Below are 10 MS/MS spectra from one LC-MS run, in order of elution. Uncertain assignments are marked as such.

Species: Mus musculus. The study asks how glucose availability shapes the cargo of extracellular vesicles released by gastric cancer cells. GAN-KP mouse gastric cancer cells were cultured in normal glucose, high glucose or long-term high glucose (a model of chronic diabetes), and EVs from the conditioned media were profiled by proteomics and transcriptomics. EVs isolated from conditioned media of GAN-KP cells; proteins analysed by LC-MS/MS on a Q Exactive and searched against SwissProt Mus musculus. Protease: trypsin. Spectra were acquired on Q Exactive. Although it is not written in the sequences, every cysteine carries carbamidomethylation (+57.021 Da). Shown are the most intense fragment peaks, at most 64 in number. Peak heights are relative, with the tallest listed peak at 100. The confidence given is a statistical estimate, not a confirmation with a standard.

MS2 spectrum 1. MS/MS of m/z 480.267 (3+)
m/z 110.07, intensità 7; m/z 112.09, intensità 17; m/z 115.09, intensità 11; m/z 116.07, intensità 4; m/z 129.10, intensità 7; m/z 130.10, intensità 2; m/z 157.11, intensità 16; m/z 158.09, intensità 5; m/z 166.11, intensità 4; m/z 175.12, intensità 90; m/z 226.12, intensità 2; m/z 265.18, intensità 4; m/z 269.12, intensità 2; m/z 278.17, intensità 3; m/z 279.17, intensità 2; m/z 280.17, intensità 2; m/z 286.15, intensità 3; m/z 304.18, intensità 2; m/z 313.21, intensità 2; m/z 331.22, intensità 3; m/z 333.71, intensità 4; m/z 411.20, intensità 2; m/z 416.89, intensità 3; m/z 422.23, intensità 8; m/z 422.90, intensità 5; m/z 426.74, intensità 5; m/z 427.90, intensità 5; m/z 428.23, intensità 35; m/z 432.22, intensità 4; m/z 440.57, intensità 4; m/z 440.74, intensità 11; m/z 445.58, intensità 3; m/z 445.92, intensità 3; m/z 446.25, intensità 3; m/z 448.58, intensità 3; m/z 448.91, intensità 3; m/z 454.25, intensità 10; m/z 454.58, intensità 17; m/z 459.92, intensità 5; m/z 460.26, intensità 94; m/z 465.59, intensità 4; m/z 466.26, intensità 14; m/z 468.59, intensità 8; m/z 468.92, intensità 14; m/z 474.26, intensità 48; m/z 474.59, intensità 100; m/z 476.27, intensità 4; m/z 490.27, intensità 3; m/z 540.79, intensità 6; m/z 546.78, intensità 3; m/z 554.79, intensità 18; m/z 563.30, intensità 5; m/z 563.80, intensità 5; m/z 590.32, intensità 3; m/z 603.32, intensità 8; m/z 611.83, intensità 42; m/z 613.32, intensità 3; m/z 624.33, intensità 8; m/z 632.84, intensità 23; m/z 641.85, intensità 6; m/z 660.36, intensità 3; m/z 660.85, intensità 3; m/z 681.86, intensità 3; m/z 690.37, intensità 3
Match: unknown

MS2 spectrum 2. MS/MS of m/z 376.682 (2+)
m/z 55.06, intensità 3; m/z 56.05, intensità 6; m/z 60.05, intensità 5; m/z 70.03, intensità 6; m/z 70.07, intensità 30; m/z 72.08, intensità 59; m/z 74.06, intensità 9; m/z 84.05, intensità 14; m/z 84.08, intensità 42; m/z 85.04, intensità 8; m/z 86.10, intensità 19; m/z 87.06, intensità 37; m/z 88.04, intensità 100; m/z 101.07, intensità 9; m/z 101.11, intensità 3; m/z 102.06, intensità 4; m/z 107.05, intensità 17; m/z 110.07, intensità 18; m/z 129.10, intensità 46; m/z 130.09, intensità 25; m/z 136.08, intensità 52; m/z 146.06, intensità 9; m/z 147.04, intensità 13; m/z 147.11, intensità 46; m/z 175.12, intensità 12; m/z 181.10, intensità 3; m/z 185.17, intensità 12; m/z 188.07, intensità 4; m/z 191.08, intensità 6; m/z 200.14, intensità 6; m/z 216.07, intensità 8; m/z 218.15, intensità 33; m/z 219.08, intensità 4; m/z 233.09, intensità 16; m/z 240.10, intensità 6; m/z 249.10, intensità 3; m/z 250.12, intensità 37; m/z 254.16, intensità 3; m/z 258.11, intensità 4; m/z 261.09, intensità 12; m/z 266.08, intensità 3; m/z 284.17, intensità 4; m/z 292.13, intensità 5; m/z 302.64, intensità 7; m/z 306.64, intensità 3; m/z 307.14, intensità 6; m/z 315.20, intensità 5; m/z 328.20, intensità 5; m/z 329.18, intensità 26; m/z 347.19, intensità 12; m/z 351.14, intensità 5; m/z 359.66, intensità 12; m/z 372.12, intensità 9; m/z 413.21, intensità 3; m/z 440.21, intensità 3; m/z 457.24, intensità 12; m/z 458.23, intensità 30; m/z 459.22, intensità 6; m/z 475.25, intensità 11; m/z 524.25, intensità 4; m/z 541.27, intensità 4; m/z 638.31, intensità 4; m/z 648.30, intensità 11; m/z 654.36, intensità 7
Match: unidentified

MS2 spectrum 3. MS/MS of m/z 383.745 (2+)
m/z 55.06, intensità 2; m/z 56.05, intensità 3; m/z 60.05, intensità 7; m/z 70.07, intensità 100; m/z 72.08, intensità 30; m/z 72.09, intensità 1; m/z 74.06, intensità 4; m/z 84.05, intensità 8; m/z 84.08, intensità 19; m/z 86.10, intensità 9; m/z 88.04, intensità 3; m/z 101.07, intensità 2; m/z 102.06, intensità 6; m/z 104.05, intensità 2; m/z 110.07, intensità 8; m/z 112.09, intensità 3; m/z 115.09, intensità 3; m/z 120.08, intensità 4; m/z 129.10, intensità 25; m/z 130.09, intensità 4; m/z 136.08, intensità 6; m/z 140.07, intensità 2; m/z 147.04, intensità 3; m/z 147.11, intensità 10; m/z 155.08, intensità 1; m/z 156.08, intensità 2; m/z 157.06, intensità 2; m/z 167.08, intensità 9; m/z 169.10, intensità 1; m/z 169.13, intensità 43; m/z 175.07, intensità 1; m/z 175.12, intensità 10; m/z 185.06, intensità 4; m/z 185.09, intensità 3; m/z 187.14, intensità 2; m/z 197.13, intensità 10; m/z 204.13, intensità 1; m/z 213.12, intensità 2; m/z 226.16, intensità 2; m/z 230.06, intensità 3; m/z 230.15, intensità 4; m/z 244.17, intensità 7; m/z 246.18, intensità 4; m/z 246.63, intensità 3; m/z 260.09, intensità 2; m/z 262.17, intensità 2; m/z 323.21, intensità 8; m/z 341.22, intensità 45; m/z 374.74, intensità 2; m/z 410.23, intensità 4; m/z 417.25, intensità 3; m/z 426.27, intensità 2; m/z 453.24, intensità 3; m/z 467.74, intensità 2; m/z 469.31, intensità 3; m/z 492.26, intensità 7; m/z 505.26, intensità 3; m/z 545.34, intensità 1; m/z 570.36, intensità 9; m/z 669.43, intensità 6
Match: LAQIPPK, 0.25 / none of these, 0.75
Annotated peaks:
m/z 55.06, intensità 2 <n/a>; m/z 56.05, intensità 3 <n/a>; m/z 60.05, intensità 7 <n/a>; m/z 70.07, intensità 100 <imm(P)>; m/z 72.08, intensità 30 <n/a>; m/z 72.09, intensità 1 <n/a>; m/z 74.06, intensità 4 <n/a>; m/z 84.05, intensità 8 <imm(Q-NH3)>; m/z 84.08, intensità 19 <imm(K-NH3)>; m/z 86.10, intensità 9 <imm(L/I)>; m/z 88.04, intensità 3 <n/a>; m/z 101.07, intensità 2 <imm(Q)>; m/z 102.06, intensità 6 <n/a>; m/z 104.05, intensità 2 <n/a>; m/z 110.07, intensità 8 <n/a>; m/z 112.09, intensità 3 <n/a>; m/z 115.09, intensità 3 <n/a>; m/z 120.08, intensità 4 <n/a>; m/z 129.10, intensità 25 <y1-H2O>; m/z 130.09, intensità 4 <y1-NH3>; m/z 136.08, intensità 6 <n/a>; m/z 140.07, intensità 2 <n/a>; m/z 147.04, intensità 3 <n/a>; m/z 147.11, intensità 10 <y1>; m/z 155.08, intensità 1 <n/a>; m/z 156.08, intensità 2 <n/a>; m/z 157.06, intensità 2 <n/a>; m/z 167.08, intensità 9 <n/a>; m/z 169.10, intensità 1 <n/a>; m/z 169.13, intensità 43 <n/a>; m/z 175.07, intensità 1 <n/a>; m/z 175.12, intensità 10 <n/a>; m/z 185.06, intensità 4 <n/a>; m/z 185.09, intensità 3 <n/a>; m/z 187.14, intensità 2 <n/a>; m/z 197.13, intensità 10 <n/a>; m/z 204.13, intensità 1 <n/a>; m/z 213.12, intensità 2 <n/a>; m/z 226.16, intensità 2 <y2-H2O>; m/z 230.06, intensità 3 <n/a>; m/z 230.15, intensità 4 <n/a>; m/z 244.17, intensità 7 <y2>; m/z 246.18, intensità 4 <n/a>; m/z 246.63, intensità 3 <n/a>; m/z 260.09, intensità 2 <n/a>; m/z 262.17, intensità 2 <n/a>; m/z 323.21, intensità 8 <y3-H2O>; m/z 341.22, intensità 45 <y3>; m/z 374.74, intensità 2 <parent-H2O^2>; m/z 410.23, intensità 4 <n/a>; m/z 417.25, intensità 3 <n/a>; m/z 426.27, intensità 2 <b4>; m/z 453.24, intensità 3 <n/a>; m/z 467.74, intensità 2 <n/a>; m/z 469.31, intensità 3 <n/a>; m/z 492.26, intensità 7 <n/a>; m/z 505.26, intensità 3 <n/a>; m/z 545.34, intensità 1 <n/a>; m/z 570.36, intensità 9 <n/a>; m/z 669.43, intensità 6 <n/a>

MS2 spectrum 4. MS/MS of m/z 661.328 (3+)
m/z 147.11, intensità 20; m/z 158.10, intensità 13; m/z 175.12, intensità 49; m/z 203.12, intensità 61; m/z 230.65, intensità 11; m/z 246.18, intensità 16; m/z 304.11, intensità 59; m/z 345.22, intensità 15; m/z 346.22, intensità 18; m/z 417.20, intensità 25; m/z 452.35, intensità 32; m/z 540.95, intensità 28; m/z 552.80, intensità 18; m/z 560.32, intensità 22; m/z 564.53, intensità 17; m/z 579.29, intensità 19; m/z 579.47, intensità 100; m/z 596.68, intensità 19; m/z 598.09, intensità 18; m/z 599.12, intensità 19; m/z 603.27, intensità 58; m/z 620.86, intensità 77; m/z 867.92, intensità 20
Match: no confident match

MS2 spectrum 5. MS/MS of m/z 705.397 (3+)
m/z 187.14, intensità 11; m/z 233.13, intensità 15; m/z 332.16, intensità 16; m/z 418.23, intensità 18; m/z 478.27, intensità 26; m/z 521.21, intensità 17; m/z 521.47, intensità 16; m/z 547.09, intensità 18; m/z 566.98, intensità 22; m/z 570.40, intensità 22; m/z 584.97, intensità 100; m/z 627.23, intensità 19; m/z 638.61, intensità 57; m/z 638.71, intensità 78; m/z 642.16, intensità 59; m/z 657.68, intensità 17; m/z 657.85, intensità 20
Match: unassigned

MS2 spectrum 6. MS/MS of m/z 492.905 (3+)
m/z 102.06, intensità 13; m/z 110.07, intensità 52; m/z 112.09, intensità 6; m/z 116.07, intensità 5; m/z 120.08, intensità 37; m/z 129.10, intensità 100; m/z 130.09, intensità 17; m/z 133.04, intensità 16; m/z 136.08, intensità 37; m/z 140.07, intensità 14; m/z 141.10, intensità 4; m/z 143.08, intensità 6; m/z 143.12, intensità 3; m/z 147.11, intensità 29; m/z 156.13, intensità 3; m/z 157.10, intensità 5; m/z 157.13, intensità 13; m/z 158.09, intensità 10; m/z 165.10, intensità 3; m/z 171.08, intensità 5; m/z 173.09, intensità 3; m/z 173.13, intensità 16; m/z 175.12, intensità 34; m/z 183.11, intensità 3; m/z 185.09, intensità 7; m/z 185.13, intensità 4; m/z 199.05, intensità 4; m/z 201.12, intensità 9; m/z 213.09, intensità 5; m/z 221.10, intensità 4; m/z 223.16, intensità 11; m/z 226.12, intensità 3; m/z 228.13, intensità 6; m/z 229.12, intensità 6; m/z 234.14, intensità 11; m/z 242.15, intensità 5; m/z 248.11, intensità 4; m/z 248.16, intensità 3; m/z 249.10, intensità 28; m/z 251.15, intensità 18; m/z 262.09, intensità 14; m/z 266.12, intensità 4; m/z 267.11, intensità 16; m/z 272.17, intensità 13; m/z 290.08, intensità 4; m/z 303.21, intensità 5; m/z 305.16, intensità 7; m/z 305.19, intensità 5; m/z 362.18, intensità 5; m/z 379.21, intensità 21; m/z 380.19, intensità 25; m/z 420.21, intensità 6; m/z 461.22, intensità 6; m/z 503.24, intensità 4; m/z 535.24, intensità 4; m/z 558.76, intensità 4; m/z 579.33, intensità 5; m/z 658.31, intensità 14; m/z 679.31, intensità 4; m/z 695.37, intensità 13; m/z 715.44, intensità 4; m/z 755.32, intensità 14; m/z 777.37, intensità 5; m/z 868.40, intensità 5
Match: no confident match

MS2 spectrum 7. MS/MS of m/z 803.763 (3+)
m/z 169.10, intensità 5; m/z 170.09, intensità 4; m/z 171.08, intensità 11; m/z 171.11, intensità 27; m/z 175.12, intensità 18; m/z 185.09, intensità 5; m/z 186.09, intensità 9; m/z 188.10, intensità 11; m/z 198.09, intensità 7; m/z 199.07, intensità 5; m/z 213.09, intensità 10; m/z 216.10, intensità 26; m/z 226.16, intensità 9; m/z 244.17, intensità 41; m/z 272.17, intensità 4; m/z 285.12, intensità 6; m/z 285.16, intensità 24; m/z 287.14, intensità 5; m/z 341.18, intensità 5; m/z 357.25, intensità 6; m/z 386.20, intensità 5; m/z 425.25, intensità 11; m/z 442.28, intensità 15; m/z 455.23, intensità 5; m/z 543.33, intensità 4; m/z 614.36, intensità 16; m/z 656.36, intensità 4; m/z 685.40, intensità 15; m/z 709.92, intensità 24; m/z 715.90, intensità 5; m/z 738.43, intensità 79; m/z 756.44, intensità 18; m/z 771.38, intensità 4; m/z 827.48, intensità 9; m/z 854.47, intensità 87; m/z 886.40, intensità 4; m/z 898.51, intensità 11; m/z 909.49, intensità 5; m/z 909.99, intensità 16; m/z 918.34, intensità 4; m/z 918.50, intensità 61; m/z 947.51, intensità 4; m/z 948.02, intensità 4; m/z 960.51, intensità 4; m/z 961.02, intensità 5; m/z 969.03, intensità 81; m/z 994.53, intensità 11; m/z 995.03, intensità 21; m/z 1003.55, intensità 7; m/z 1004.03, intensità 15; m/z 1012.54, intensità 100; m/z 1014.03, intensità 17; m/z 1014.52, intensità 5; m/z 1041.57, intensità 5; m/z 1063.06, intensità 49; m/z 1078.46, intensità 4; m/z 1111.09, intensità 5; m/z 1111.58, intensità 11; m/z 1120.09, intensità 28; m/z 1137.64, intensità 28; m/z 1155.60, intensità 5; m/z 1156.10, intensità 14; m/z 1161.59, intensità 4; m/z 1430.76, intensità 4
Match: unidentified

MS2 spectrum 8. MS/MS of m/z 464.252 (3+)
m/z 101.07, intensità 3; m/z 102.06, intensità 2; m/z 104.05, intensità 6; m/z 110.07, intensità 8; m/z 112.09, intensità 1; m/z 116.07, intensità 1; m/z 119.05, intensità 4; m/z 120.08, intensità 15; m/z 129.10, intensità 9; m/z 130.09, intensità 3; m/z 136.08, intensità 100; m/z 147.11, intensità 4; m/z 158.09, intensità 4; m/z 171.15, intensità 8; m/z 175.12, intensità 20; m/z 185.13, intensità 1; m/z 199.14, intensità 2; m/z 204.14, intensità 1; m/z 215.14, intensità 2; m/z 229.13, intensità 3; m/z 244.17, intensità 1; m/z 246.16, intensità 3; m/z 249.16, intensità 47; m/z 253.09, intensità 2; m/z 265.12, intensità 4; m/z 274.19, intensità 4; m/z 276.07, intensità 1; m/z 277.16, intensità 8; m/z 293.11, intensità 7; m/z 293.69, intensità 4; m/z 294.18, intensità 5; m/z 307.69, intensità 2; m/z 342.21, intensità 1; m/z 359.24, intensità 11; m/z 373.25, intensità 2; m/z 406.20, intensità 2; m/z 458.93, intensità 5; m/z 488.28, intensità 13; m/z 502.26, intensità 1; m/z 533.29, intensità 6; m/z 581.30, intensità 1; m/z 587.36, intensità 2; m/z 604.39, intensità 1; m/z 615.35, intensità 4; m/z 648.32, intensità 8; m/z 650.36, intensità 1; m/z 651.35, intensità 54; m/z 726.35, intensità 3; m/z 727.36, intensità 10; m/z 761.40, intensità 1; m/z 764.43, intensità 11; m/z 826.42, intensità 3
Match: no peptide assigned

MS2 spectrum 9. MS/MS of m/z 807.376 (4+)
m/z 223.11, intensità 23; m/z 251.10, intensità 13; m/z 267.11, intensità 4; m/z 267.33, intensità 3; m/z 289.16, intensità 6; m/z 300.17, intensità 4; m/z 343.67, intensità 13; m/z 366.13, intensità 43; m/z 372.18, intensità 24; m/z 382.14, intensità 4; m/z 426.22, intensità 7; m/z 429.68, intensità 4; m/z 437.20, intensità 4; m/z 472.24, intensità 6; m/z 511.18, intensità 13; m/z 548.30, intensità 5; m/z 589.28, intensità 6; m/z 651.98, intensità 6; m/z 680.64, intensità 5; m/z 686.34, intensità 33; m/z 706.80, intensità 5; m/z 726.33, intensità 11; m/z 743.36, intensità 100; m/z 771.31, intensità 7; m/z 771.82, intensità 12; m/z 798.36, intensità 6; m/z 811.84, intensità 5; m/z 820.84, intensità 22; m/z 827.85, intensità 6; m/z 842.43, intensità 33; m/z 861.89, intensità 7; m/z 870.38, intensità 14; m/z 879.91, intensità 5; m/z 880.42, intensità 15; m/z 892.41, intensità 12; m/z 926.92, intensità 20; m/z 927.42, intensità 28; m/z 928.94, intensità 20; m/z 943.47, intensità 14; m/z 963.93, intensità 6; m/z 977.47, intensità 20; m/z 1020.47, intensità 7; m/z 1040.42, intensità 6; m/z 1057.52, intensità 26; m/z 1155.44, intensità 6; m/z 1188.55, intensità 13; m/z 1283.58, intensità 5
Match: no confident match

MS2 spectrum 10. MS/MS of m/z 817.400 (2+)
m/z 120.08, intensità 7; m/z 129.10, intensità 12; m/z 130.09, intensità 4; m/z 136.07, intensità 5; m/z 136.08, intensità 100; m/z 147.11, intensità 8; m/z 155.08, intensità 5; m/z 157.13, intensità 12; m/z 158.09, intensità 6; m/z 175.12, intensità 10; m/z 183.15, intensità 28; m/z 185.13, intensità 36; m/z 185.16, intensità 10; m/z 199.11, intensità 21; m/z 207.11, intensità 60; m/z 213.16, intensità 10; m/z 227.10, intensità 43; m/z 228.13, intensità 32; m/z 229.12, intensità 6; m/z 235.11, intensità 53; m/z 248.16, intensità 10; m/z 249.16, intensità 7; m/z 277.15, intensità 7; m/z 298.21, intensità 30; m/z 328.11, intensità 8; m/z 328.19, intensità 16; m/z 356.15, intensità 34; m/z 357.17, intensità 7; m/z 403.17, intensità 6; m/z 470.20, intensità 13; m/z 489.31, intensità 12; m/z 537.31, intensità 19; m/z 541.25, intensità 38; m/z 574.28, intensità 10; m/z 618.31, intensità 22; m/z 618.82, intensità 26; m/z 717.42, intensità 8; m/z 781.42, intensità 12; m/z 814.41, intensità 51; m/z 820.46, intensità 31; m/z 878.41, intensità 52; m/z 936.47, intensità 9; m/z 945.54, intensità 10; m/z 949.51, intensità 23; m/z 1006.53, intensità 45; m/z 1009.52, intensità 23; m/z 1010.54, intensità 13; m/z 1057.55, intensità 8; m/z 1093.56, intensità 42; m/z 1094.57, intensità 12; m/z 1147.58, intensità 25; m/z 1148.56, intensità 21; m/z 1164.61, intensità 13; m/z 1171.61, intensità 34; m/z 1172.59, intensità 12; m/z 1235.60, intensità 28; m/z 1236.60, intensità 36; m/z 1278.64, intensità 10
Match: no reliable match